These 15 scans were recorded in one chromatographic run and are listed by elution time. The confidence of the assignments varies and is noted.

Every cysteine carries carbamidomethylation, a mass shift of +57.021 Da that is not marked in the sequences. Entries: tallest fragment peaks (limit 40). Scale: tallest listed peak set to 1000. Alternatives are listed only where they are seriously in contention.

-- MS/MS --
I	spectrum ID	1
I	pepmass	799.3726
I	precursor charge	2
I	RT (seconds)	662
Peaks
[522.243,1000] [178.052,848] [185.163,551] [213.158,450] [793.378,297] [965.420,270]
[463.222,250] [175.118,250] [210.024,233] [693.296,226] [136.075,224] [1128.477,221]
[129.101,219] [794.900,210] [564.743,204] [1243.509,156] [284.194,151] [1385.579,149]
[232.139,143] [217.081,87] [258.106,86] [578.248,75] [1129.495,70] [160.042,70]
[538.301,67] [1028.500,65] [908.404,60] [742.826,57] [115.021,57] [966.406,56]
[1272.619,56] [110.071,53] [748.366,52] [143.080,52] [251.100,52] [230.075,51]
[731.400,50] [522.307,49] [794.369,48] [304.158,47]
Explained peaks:
175.118,y1 +R
463.222,y4 +NSS
578.248,y5 +D
793.378,y7 +SK
908.404,y8 +D
965.420,y9 +G
1128.477,y10 +Y
564.743,y10(2+)
1243.509,y11 +D
1385.579,y13 +AA
693.296,y13(2+)
742.826,y14(2+) +V
213.158,b2 +LV
284.194,b3 +A
185.163,a2
143.080,int. AA
230.075,int. DN
258.106,int. AAD
136.075,imm(Y)
Sequences that fit:
1) LVAADYGDSKDNSSR (0.99)

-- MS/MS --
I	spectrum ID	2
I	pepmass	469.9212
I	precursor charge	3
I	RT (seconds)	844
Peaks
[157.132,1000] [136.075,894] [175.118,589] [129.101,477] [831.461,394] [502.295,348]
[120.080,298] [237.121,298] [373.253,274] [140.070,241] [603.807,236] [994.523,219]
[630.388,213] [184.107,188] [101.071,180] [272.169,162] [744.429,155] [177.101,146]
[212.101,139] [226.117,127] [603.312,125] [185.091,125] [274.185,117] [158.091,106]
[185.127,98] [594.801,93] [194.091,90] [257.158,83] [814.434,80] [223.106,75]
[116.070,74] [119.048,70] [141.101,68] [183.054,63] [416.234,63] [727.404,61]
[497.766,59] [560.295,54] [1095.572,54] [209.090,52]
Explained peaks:
175.118,y1 +R
274.185,y2 +V
373.253,y3 +V
502.295,y4 +E
630.388,y5 +K
744.429,y6 +N
831.461,y7 +S
416.234,y7(2+)
994.523,y8 +Y
497.766,y8(2+)
1095.572,y9 +T
185.127,b2 +AI
158.091,y1-NH3
257.158,y2-NH3
727.404,y6-NH3
814.434,y7-NH3
603.312,y10-H2O(2+)
603.807,y10-NH3(2+)
157.132,a2
101.071,imm(Q)
136.075,imm(Y)
Sequences that fit:
1) AIQTYSNKEVVR (0.99)

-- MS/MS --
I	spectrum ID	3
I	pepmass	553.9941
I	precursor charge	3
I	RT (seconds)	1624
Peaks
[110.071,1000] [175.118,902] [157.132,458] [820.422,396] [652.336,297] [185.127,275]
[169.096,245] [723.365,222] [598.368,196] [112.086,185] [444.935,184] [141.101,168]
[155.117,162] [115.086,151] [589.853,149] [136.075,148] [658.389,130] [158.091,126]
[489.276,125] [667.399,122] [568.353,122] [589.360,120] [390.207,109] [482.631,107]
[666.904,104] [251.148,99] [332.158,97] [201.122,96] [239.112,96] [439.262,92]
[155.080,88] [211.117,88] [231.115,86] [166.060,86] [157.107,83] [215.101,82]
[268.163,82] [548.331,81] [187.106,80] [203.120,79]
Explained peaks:
175.118,y1 +R
598.368,y11(2+)
666.904,y12(2+) +H
444.935,y12(3+)
482.631,y13(3+) +I
215.101,b2 +VD
157.107,y1-H2O
158.091,y1-NH3
589.360,y11-H2O(2+)
589.853,y11-NH3(2+)
658.389,y12-NH3(2+)
187.106,a2
548.331,prec-NH3(3+)
268.163,int. PGI
110.071,imm(H)
112.086,imm(R-NH3)
Sequences that fit:
1) VDIHTARPGIVIGRR (0.90)

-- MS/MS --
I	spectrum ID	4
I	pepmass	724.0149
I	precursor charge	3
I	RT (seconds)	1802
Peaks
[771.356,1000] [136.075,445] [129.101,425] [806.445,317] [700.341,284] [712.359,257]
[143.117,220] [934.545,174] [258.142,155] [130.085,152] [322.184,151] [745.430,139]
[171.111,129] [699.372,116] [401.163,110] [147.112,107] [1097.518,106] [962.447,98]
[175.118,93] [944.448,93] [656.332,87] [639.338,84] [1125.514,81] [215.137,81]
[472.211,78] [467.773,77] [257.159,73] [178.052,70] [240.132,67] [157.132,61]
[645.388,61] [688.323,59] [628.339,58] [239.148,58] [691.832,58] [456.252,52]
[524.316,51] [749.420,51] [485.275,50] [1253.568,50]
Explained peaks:
147.112,y1 +K
688.323,y5
700.341,y11(2+)
456.252,b4
656.332,b6 +AE
771.356,b7 +D
129.101,y1-H2O
130.085,y1-NH3
257.159,y2-H2O
258.142,y2-NH3
691.832,y11-NH3(2+)
157.132,a2
628.339,a6
215.137,int. TL
472.211,int. DRAE
712.359,int. PRETLD
136.075,imm(Y)
Sequences that fit:
1) ALDRAEDPRETLDYSYQK (0.90)

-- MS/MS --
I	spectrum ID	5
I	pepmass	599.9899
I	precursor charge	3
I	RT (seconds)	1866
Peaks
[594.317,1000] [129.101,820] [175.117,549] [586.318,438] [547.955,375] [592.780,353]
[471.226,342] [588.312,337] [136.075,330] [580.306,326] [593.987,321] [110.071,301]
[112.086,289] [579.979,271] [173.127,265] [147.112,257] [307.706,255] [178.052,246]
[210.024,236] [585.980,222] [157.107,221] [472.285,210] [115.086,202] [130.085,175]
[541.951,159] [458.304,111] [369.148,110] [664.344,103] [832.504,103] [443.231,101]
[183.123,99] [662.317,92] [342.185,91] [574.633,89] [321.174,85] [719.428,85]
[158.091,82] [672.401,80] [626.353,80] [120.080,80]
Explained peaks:
175.117,y1 +R
458.304,y4 +LVA
307.706,y5(2+) +R
547.955,y14(3+)
342.185,b3 +RAN
471.226,b4 +E
592.780,b10(2+)
157.107,y1-H2O
158.091,y1-NH3
662.317,b11-NH3(2+)
443.231,a4
593.987,prec-H2O(3+)
594.317,prec-NH3(3+)
112.086,imm(R-NH3)
Sequences that fit:
1) RANELREEADRLVAR (0.90)

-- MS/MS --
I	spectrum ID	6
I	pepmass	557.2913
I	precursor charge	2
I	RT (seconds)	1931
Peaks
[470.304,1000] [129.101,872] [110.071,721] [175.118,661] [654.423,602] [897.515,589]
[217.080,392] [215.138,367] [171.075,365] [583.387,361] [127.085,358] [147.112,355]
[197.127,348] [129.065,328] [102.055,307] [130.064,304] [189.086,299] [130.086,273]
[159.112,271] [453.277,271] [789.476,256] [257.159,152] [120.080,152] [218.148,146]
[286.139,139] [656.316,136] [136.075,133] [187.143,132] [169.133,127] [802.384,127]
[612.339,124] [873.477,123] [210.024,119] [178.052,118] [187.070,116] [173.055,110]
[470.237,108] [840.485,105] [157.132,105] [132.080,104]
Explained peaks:
175.118,y1 +R
470.304,y4 +PVV
583.387,y5 +L
654.423,y6 +A
840.485,y8 +GE
897.515,y9 +G
217.080,b2 +TD
257.159,y2-NH3
453.277,y4-NH3
189.086,a2
102.055,imm(E)
Sequences that fit:
1) TDGGEALPVVR (0.90)

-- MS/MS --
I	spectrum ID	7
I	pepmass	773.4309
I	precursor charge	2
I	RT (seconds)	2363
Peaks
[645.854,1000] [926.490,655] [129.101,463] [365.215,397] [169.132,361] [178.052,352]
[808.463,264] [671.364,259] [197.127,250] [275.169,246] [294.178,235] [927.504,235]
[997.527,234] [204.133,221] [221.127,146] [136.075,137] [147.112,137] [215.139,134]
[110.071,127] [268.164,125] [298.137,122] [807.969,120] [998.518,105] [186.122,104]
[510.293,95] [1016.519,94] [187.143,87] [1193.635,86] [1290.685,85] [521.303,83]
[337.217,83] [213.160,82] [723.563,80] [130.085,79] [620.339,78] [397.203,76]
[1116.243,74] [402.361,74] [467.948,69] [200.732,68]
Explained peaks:
147.112,y1 +K
204.133,y2 +G
275.169,y3 +A
671.364,y7
926.490,y10 +PGT
997.527,y11 +A
1193.635,y13 +PV
1290.685,y14 +P
645.854,y14(2+)
130.085,y1-NH3
186.122,y2-H2O
129.101,a2
169.132,int. VP-CO
197.127,int. VP
268.164,int. PVA
294.178,int. VPP
298.137,int. PAE
365.215,int. PPVA
397.203,int. PAEV
Sequences that fit:
1) VGVPPVAPGTPAEVAGK (0.99)

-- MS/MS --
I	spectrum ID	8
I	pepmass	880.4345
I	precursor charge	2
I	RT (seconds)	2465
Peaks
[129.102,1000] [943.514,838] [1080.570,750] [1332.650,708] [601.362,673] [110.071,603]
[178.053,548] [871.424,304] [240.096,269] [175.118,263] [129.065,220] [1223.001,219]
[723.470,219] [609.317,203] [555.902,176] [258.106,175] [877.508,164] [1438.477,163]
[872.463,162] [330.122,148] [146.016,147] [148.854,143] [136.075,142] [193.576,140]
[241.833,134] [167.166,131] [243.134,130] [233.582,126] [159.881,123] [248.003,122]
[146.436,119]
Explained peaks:
175.118,y1 +R
601.362,y5
943.514,y9
1080.570,y10 +H
609.317,y11(2+) +H
258.106,b2 +EQ
240.096,b2-H2O
871.424,prec-H2O(2+)
243.134,int. LE
110.071,imm(H)
Sequences that fit:
1) EQVDAHHAVGDLEALR (0.90)

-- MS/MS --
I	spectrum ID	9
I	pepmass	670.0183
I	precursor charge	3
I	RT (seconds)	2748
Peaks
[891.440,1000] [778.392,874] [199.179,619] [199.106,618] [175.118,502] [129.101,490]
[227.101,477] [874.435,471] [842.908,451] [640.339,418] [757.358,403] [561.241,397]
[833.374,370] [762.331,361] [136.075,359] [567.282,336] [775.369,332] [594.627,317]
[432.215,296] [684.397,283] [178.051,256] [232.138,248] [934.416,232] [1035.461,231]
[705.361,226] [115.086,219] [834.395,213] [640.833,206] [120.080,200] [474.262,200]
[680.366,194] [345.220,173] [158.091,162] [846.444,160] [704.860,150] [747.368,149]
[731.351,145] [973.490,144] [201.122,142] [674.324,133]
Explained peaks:
175.118,y1 +R
567.282,y5
680.366,y6 +I
640.339,y11(2+)
704.860,y12(2+) +E
778.392,y13(2+) +F
842.908,y14(2+) +E
891.440,y15(2+) +P
594.627,y15(3+)
158.091,y1-NH3
834.395,y14-NH3(2+)
199.179,a2
199.106,int. PE-CO
201.122,int. IS
227.101,int. PE
120.080,imm(F)
136.075,imm(Y)
705.361,y12(2+) isotope
Sequences that fit:
1) LLPEFEGREKEISAAYR (0.99)

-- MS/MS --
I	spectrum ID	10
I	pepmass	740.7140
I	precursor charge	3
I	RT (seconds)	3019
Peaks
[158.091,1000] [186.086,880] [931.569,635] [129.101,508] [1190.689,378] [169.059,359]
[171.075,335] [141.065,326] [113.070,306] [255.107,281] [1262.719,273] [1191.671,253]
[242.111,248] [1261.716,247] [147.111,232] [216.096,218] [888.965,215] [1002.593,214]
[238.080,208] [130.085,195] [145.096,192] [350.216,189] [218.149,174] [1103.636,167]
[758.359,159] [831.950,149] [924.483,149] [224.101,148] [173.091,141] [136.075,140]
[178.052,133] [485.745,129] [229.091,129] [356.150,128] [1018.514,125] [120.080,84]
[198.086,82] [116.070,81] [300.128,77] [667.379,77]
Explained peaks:
147.111,y1 +K
218.149,y2 +A
931.569,y8
1002.593,y9 +A
1103.636,y10 +T
1190.689,y11 +S
1261.716,y12 +A
186.086,b2 +NA
129.101,y1-H2O
130.085,y1-NH3
169.059,b2-NH3
255.107,b3-H2O
356.150,b4-H2O
158.091,a2
145.096,int. TA-CO
173.091,int. TA
198.086,int. NT-H2O
216.096,int. NT
229.091,int. NN
300.128,int. NNA
120.080,imm(F)
1262.719,y12 isotope
Sequences that fit:
1) NASTANTNNAASTAPLRISFAK (0.90)

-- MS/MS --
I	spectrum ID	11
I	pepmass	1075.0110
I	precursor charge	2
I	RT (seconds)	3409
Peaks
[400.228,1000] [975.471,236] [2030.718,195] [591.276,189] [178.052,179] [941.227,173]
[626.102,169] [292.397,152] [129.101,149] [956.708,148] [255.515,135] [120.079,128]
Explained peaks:
400.228,y4
975.471,y9
591.276,b5
120.079,imm(F)
Sequences that fit:
1) AFEKDYGVTYPSLYDPAGR (0.60)

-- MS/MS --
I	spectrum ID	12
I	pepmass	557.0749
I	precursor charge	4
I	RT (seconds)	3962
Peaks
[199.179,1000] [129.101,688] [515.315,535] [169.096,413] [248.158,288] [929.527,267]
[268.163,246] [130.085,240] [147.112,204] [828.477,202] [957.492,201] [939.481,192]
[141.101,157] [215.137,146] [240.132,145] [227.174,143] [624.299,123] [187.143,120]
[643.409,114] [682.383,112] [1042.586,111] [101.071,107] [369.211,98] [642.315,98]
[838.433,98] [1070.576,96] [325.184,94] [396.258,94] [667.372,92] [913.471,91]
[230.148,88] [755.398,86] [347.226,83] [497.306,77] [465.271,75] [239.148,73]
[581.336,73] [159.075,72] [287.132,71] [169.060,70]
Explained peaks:
147.112,y1 +K
248.158,y2 +T
347.226,y3 +V
515.315,y5 +PA
643.409,y6 +K
929.527,y9 +TGQ
465.271,y9(2+)
581.336,y16(3+)
227.174,b2 +LI
129.101,y1-H2O
130.085,y1-NH3
230.148,y2-H2O
497.306,y5-H2O
199.179,a2
141.101,int. PA-CO
159.075,int. TG
169.096,int. PA
187.143,int. LT-CO
215.137,int. LT
268.163,int. PAV
287.132,int. TGQ
369.211,int. PAVT
396.258,int. KPAV
101.071,imm(Q)
Sequences that fit:
1) LIEGAIRDLTTITGQKPAVTK (0.90)

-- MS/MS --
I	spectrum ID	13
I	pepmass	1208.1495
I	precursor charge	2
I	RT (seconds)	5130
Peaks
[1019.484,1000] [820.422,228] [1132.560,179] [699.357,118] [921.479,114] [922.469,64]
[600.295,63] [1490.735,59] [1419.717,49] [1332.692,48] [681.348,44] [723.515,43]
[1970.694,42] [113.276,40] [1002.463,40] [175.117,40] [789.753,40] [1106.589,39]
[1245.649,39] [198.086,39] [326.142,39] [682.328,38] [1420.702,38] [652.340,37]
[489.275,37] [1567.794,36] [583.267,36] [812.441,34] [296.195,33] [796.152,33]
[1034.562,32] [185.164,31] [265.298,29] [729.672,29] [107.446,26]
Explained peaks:
175.117,y1 +R
1019.484,y9
1132.560,y10 +I
1245.649,y11 +L
1332.692,y12 +S
1419.717,y13 +S
1490.735,y14 +A
600.295,b6
699.357,b7 +V
812.441,b8 +I
1002.463,y9-NH3
583.267,b6-NH3
681.348,b7-H2O
682.328,b7-NH3
185.164,a2
Sequences that fit:
1) IVNGDTVILASSLIPGNENAVYR (0.90)

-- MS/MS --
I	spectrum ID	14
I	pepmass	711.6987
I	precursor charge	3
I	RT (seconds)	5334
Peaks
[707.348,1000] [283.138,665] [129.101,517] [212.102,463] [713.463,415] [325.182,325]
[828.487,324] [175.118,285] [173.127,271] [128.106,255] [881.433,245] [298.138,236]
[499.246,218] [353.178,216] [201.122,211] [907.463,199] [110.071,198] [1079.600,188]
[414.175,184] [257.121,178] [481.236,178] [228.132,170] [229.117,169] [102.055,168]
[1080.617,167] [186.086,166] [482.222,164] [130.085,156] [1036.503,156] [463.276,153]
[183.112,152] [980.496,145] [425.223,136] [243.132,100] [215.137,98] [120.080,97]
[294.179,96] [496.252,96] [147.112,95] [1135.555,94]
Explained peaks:
147.112,y1 +K
294.179,y2 +F
425.223,y3 +M
496.252,y4 +A
707.348,y6 +PN
907.463,y8 +SL
1036.503,y9 +E
186.086,b2 +QG
257.121,b3 +A
499.246,b5 +IE
129.101,y1-H2O
130.085,y1-NH3
353.178,b4-NH3
481.236,b5-H2O
482.222,b5-NH3
881.433,b9-H2O
980.496,b10-H2O
283.138,int. PNA
325.182,int. LPN
414.175,int. PNAM
102.055,imm(E)
120.080,imm(F)
Sequences that fit:
1) QGAIEIEGTVVESLPNAMFK (0.99)

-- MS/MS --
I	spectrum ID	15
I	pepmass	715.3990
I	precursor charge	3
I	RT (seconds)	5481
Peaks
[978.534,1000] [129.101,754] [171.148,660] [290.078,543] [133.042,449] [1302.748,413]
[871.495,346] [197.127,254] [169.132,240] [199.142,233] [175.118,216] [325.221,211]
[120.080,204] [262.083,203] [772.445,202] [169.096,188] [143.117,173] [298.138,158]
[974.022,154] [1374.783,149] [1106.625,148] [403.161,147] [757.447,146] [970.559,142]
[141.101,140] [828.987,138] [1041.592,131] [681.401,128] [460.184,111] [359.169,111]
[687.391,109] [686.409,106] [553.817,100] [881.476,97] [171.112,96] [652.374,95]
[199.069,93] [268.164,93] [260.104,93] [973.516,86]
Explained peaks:
175.118,y1 +R
681.401,y5
881.476,y7 +AE
978.534,y8 +P
1106.625,y9 +K
553.817,y9(2+)
1302.748,y11 +PV
687.391,y12(2+) +A
772.445,y14(2+) +GI
828.987,y15(2+) +I
973.516,y17(2+) +CE
199.142,b2 +VV
359.169,b3 +C
171.148,a2
141.101,int. AP-CO
143.117,int. IG-CO
169.096,int. AP
169.132,int. PV-CO
171.112,int. IG
197.127,int. PV
260.104,int. VC
262.083,int. CE-CO
268.164,int. APV
290.078,int. CE
298.138,int. PAE
325.221,int. PVK
403.161,int. CEI
460.184,int. CEIG
120.080,imm(F)
133.042,imm(C(cam))
974.022,y17(2+) isotope
Sequences that fit:
1) VVCEIGIAPVKPAEFVIFR (0.99)

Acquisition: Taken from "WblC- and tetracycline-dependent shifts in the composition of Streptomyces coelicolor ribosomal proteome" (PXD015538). The origin of the sample is Streptomyces coelicolor A3(2). The study tests whether the antibiotic-responsive transcription factor WblC (WhiB7) changes the protein composition of ribosomes during tetracycline stress in Streptomyces coelicolor. 70S ribosome fractions from untreated wild type, tetracycline-treated wild type and tetracycline-treated ΔwblC cells were compared by label-free quantitative proteomics. Sample conditions: strain: A3(2); material: 70S ribosome fraction; genotype: wild type; treatment: untreated. Proteins were cut into peptides with trypsin. How were the spectra acquired? On Q Exactive, using HCD.